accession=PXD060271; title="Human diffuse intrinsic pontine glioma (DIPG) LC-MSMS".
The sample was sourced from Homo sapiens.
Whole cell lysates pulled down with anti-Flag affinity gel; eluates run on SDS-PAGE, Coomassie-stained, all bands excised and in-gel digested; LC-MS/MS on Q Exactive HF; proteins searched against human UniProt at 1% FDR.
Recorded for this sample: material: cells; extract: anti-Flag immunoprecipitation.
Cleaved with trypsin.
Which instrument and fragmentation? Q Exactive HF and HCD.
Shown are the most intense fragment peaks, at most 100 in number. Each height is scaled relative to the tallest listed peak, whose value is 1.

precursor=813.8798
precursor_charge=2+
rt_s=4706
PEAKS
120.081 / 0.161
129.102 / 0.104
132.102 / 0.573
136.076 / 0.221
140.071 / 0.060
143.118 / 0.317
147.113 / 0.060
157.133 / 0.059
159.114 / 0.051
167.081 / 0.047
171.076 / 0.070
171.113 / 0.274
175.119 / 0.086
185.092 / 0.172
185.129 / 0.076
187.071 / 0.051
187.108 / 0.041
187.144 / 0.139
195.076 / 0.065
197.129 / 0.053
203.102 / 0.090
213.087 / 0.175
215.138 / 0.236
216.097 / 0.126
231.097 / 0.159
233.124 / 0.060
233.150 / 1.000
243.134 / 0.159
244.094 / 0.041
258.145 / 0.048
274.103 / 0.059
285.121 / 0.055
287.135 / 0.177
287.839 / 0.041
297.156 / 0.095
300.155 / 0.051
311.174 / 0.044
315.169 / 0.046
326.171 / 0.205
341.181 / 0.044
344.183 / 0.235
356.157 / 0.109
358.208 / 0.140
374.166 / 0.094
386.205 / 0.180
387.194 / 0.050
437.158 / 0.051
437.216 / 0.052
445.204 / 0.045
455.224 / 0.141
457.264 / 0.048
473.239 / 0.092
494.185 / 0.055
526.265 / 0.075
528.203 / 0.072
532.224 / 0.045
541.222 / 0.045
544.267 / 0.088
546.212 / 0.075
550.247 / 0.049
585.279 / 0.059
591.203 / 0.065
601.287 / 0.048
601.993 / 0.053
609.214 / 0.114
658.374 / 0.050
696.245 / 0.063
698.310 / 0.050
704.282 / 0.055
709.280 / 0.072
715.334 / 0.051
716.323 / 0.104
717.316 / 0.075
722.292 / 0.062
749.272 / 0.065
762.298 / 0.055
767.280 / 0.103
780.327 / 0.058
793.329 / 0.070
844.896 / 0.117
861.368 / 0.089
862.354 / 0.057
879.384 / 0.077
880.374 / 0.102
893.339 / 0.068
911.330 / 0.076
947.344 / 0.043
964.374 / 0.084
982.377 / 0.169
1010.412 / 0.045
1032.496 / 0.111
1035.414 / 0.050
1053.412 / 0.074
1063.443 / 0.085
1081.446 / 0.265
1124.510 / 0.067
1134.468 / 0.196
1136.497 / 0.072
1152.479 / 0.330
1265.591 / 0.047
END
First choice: AVSGASAGDYSDAIETL, 99%
Molecular formula: C68H107N17O29 | Theoretical neutral mass: 1625.7421 Da | Error: +1.8 ppm | Bonds covered: 13 of 16 | Protein's organism: Homo sapiens | Neutral mass: 1625.745 Da | Cleavage: one end was not made by the enzyme | Residues the ladder does not order: A1-V2, S11-D12, I14-E15
Fragment assignments:
y1: 132.102
imm. Y: 136.076
a2: 143.118
int. AI-CO: 157.133
int. VS-CO: 159.114
b2: 171.113
int. AI: 185.129
int. DA: 187.071
int. VS: 187.108
int. ET-CO: 203.102
int. ET-H2O: 213.087
y2-H2O: 215.138
int. SGA: 216.097
int. ET: 231.097
y2: 233.150
int. IE: 243.134
int. AGD: 244.094
b3: 258.145
int. SDA: 274.103
int. GASA: 287.135
b4-H2O: 297.156
int. DAI: 300.155
b4: 315.169
y3-H2O: 344.183
a5: 358.208
b5: 386.205
b6-H2O: 455.224
y4-H2O: 457.264
b6: 473.239
b7-H2O: 526.265
b7: 544.267
b8: 601.287
b9-H2O: 698.310
b9: 716.323
b10-H2O: 861.368
b10: 879.384
b12-H2O: 1063.443
b12: 1081.446
b13-H2O: 1134.468
y11-H2O: 1136.497
b13: 1152.479